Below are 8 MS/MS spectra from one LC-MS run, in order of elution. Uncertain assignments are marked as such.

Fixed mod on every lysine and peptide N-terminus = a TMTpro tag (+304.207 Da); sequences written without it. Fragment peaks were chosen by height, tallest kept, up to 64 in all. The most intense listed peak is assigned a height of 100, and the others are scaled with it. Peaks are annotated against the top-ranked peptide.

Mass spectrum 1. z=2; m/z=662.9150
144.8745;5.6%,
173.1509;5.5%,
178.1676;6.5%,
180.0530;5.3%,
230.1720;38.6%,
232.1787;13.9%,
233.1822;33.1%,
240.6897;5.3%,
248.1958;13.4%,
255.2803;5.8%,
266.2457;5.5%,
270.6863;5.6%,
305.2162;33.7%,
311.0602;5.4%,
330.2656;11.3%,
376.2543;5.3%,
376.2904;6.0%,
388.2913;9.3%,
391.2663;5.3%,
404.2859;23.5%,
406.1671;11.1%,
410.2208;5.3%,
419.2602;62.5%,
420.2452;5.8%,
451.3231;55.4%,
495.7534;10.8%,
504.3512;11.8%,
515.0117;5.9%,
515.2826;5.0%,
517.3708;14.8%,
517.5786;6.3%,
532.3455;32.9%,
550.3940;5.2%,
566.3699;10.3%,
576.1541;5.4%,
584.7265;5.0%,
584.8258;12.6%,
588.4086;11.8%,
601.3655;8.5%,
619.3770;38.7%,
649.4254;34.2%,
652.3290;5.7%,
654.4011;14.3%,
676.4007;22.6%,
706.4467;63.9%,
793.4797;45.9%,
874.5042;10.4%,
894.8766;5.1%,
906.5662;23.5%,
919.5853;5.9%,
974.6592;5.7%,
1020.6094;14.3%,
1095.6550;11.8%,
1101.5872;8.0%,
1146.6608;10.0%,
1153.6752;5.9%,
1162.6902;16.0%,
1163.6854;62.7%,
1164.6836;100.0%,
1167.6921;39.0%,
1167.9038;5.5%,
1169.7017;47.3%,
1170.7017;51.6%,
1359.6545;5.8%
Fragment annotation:
451.3231: y1 +K
649.4254: y3 +PT
706.4467: y4 +G
793.4797: y5 +S
906.5662: y6 +L
419.2602: b1 +N
532.3455: b2 +L
619.3770: b3 +S
676.4007: b4 +G
874.5042: b6 +PT
601.3655: b3-H2O
391.2663: a1
504.3512: a2
654.4011: parent-NH3²⁺
305.2162: whole tag
Proposed sequence: NLSGPTK (0.75)
Measured neutral mass: 1323.815 Da

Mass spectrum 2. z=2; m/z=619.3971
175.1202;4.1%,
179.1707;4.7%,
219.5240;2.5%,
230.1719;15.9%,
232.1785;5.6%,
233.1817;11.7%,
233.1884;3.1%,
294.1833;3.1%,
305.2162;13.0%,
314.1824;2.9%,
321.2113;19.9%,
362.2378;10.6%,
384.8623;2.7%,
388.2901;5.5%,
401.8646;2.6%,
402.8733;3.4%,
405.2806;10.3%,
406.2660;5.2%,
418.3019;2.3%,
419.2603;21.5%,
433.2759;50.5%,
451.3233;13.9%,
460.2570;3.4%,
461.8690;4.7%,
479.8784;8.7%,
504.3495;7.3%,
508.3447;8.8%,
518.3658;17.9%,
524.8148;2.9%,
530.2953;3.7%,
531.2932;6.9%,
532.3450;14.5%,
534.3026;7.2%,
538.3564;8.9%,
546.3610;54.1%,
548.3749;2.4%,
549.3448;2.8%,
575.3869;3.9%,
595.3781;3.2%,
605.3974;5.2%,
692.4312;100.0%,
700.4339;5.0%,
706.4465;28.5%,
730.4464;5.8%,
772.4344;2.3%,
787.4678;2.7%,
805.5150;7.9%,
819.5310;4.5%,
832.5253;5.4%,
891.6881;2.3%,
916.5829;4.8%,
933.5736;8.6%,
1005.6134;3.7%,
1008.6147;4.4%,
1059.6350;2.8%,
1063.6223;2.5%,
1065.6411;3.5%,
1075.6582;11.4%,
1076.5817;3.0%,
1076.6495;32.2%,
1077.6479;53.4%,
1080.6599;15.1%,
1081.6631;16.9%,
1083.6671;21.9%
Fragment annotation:
451.3233: y1 +K
508.3447: y2 +G
595.3781: y3 +S
692.4312: y4 +P
805.5150: y5 +I
362.2378: b1 +G
433.2759: b2 +A
546.3610: b3 +I
730.4464: b5 +PS
787.4678: b6 +G
405.2806: a2
518.3658: a3
305.2162: whole tag
Proposed sequence: GAIPSGK (0.90)
Molecular formula: C43[13C]14H98N10[15N]4O15; Theoretical neutral mass: 1236.7687 Da; Mass error: +8.8 ppm; Measured neutral mass: 1236.780 Da

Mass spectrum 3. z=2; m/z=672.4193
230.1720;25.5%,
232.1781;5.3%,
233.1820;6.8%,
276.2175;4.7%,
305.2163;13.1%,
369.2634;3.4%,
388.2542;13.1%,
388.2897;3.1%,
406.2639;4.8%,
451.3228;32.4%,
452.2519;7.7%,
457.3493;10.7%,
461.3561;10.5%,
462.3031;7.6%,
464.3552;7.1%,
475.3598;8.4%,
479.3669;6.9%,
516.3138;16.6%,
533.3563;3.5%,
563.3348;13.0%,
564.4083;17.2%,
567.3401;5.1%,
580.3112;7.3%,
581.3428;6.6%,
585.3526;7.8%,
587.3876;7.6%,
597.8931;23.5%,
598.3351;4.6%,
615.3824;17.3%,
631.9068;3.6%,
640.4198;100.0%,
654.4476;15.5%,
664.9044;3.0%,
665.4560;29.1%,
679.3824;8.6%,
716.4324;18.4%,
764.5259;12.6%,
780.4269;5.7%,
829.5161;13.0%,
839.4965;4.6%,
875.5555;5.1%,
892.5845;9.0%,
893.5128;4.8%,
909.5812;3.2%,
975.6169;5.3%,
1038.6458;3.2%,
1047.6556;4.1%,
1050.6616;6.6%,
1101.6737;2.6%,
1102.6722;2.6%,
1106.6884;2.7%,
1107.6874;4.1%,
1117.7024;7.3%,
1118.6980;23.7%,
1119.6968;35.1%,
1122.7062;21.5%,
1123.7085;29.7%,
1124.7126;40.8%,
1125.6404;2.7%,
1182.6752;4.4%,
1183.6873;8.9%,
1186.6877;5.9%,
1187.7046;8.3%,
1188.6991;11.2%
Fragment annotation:
451.3228: y1 +K
564.4083: y2 +I
665.4560: y3 +T
892.5845: y6 +GVA
452.2519: b1 +M[Oxidation]
679.3824: b4 +GVA
780.4269: b5 +T
893.5128: b6 +I
875.5555: y6-NH3
615.3824: b4-CH4SO
716.4324: b5-CH4SO
829.5161: b6-CH4SO
640.4198: parent-CH4SO²⁺
305.2163: whole tag
Proposed sequence: M[Oxidation]GVATIK (0.20) or M[Oxidation]GAVTIK (0.15)
The order of two neighbouring residues is in doubt.
Measured neutral mass: 1342.824 Da

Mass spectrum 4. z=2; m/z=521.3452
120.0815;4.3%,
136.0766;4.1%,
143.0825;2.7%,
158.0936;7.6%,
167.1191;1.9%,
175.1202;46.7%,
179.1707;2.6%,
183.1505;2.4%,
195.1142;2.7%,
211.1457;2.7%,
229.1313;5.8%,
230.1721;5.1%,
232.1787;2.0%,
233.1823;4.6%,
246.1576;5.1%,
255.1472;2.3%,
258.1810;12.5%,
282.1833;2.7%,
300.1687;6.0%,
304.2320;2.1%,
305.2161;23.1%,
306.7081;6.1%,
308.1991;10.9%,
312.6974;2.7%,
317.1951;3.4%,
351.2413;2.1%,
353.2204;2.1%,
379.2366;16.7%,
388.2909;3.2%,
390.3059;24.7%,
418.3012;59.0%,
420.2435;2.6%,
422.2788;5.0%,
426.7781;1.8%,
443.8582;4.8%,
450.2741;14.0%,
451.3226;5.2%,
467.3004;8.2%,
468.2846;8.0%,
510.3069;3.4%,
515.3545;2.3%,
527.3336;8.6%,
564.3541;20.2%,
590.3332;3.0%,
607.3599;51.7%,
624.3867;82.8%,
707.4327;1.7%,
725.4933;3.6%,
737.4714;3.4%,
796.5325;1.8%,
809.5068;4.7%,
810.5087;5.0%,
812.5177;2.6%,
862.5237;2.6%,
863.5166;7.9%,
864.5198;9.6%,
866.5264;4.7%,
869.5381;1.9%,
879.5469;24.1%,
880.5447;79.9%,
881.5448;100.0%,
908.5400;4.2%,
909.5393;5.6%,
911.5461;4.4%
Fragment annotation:
175.1202: y1 +R
246.1576: y2 +A
317.1951: y3 +A
527.3336: y5 +PI
624.3867: y6 +P
312.6974: y6²⁺
418.3012: b1 +I
515.3545: b2 +P
725.4933: b4 +PI
796.5325: b5 +A
158.0936: y1-NH3
229.1313: y2-NH3
300.1687: y3-NH3
510.3069: y5-NH3
607.3599: y6-NH3
390.3059: a1
143.0825: internal AA
167.1191: internal PP-CO
183.1505: internal PI-CO
195.1142: internal PP
211.1457: internal PI
282.1833: internal PIA
308.1991: internal PPI
353.2204: internal PIAA
379.2366: internal PPIA
450.2741: internal PPIAA
305.2161: whole tag
Proposed sequence: IPPIAAR (0.65)
Measured neutral mass: 1040.676 Da

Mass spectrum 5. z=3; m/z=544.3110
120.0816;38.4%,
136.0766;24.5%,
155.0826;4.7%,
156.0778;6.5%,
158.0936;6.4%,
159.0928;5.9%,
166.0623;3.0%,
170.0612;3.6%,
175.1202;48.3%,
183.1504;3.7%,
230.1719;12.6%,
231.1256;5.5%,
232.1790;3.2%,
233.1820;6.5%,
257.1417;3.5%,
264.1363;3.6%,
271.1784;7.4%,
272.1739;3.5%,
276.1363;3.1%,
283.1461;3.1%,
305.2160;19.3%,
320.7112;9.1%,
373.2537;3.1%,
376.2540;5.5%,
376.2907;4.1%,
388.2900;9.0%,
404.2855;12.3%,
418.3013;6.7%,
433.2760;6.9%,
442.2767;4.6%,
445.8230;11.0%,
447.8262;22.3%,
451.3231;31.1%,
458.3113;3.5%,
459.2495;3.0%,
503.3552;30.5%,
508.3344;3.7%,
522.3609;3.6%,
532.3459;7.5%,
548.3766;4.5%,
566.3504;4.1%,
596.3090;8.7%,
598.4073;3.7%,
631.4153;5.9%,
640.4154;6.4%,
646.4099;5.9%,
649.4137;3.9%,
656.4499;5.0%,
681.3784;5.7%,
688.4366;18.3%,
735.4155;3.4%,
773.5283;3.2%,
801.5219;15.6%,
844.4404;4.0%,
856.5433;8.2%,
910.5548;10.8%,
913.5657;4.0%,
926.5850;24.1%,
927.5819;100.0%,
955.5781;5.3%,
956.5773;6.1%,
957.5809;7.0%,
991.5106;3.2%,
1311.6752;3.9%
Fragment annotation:
451.3231: y1 +K
566.3504: y2 +D
681.3784: y3 +D
844.4404: y4 +Y
991.5106: y5 +F
404.2855: b1 +V
503.3552: b2 +V
640.4154: b3 +H
320.7112: b3²⁺
376.2907: a1
120.0816: F immonium
136.0766: Y immonium
305.2160: whole tag
Proposed sequence: VVHFYDDK (0.95)
Molecular formula: C64[13C]14H117N13[15N]4O20; Theoretical neutral mass: 1629.9012 Da; Mass error: +6.1 ppm; Measured neutral mass: 1629.911 Da
Probably co-isolated: QVVGLIR (2+, m/z 544.86): y1 175.1202, y4 458.3113, b2 532.3459, b3 631.4153, y6 656.4499, b4 688.4366, b5 801.5219

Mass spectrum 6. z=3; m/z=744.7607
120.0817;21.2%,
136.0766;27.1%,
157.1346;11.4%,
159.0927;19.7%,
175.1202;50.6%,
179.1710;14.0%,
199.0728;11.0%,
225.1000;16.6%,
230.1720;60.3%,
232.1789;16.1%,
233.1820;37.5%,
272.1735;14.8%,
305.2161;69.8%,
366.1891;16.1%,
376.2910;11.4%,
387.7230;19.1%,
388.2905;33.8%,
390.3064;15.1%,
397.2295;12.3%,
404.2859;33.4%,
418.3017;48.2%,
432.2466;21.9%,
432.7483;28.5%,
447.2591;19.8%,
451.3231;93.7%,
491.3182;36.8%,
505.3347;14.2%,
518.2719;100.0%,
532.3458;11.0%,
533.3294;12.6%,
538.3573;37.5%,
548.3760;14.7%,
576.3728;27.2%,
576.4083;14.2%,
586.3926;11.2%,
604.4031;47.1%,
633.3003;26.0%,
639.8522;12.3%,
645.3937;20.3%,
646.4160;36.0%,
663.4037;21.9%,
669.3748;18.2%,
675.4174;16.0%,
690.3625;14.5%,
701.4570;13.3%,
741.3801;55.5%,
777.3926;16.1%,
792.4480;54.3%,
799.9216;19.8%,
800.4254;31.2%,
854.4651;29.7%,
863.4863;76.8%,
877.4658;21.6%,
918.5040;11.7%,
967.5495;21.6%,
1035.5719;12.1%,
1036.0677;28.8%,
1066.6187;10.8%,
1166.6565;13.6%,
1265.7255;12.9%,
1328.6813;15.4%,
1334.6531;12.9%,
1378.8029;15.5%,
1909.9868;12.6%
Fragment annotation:
175.1202: y1 +R
518.2719: y4 +NQT
633.3003: y5 +D
1166.6565: y7 +TK
1265.7255: y8 +V
1378.8029: y9 +L
741.3801: b4
854.4651: b5 +I
967.5495: b6 +L
1066.6187: b7 +V
136.0766: Y immonium
305.2161: whole tag
Proposed sequence: GTYDILVTKDNQTR (0.90)
Molecular formula: C85[13C]14H164N22[15N]4O31; Theoretical neutral mass: 2231.2407 Da; Mass error: +8.8 ppm; Measured neutral mass: 2231.260 Da

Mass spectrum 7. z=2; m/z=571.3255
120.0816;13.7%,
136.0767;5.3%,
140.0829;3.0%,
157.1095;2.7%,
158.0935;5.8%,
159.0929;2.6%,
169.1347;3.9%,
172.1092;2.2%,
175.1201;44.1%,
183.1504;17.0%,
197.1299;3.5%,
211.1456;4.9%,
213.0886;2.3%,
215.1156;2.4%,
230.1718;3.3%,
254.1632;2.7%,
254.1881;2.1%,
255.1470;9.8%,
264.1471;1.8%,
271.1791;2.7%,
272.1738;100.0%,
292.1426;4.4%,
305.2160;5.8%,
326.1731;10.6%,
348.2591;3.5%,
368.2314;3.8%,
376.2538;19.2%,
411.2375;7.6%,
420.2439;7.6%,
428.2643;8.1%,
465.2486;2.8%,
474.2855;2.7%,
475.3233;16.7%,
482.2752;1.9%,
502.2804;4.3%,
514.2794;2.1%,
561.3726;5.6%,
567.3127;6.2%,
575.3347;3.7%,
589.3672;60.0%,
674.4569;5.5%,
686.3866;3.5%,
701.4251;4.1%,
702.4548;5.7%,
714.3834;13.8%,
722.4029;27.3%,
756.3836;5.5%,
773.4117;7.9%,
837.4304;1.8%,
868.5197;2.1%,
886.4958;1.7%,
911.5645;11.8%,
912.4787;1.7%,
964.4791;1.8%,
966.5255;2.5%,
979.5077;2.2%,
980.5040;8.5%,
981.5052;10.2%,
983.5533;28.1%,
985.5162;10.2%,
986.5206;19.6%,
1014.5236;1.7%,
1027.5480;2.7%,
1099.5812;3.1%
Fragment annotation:
175.1201: y1 +R
428.2643: y4 +PVG
575.3347: y5 +F
722.4029: y6 +F
420.2439: b1 +D
567.3127: b2 +F
714.3834: b3 +F
157.1095: y1-H2O
158.0935: y1-NH3
215.1156: y2-NH3
411.2375: y4-NH3
686.3866: a3
120.0816: F immonium
305.2160: whole tag
Proposed sequence: DFFPVGR (0.55)
Measured neutral mass: 1140.636 Da

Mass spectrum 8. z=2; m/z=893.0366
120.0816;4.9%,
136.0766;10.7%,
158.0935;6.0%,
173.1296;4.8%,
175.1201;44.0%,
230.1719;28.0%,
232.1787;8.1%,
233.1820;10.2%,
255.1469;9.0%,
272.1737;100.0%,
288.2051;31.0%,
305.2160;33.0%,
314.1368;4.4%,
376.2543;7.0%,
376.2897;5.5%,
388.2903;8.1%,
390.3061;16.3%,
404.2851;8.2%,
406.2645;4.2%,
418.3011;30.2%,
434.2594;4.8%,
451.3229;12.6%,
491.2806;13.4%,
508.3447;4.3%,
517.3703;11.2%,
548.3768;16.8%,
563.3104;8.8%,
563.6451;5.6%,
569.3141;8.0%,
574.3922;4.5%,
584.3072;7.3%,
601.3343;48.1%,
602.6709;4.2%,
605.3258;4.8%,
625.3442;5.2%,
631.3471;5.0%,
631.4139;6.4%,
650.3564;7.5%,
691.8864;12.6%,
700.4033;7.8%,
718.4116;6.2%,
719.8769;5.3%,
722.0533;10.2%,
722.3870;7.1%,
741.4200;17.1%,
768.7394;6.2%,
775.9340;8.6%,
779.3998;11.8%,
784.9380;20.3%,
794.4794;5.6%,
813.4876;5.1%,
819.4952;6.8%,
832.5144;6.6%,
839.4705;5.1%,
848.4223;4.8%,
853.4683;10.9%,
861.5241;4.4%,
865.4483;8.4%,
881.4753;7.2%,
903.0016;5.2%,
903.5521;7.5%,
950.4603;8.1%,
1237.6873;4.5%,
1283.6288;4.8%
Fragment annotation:
451.3229: y1 +K
548.3768: y2 +P
491.2806: b2 +DA
605.3258: b3 +N
718.4116: b4 +L
881.4753: b5 +Y
1237.6873: b9
700.4033: b4-H2O
136.0766: Y immonium
305.2160: whole tag
Proposed sequence: DANLYVSGLPK (0.60)
Measured neutral mass: 1784.059 Da

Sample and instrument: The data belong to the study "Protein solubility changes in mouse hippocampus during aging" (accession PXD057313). Derived from Mus musculus. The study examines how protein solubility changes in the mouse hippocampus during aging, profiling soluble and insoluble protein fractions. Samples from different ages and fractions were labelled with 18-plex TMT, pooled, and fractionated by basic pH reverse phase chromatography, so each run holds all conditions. Conditions of this sample: run type: fraction series; material: hippocampus; fraction: 6. Peptides were produced with trypsin as the protease. These are HCD spectra acquired on Orbitrap Exploris 480.